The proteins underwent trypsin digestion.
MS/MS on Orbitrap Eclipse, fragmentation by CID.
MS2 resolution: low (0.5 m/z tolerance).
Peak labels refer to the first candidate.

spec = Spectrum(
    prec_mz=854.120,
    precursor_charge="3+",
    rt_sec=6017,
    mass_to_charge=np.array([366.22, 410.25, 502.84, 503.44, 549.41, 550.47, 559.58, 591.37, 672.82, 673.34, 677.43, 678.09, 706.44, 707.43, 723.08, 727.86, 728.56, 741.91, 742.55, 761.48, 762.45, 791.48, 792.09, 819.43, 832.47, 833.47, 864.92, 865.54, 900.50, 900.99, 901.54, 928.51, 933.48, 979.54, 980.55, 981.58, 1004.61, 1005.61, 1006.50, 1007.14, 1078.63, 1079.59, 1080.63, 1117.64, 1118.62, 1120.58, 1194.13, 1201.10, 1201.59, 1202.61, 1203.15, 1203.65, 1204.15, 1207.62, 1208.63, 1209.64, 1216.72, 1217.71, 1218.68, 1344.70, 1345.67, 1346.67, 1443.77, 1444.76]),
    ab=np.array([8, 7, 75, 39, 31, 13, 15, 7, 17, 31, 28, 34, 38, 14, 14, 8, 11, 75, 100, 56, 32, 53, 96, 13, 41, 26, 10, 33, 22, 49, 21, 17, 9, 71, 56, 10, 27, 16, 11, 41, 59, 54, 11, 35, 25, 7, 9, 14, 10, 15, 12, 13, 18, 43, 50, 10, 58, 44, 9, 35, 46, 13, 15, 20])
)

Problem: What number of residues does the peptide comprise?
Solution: Its length is 20 residues.

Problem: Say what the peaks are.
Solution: y(4) 549.41, y(6) +PD 761.48, y(7) +A 832.47, y(8) +F 979.54, y(9) +V 1078.63, y(10) +E 1207.62, y(11) +H 1344.70, y(11)++ 673.34, y(12) +V 1443.77, b(3) +(tmtpro)-SAQ 591.37, b(4) +D 706.44, b(5) +L 819.43, b(5)++ 410.25, b(6) +N 933.48, b(7) +A 1004.61, b(8) +I 1117.64, b(8)++ 559.58, b(9) +V 1216.72, b(10)++ +H 677.43, b(11)++ +E 741.91, b(12)++ +V 791.48, b(13)++ +F 864.92, b(14)++ +A 900.50, b(18)++ 1120.58, y(4) isotope 550.47, b(4) isotope 707.43, y(6) isotope 762.45, y(7) isotope 833.47, y(8) isotope 980.55, b(7) isotope 1005.61, b(8) isotope 1118.62, b(9) isotope 1217.71

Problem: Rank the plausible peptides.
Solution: (tmtpro)-SAQDLNAIVHEVFAPDQVFR
Estimated confidence: 99%
Next best: n/a

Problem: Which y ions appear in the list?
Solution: y4, y6, y7, y8, y9, y10, y11 and y12.

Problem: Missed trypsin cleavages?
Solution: There are none.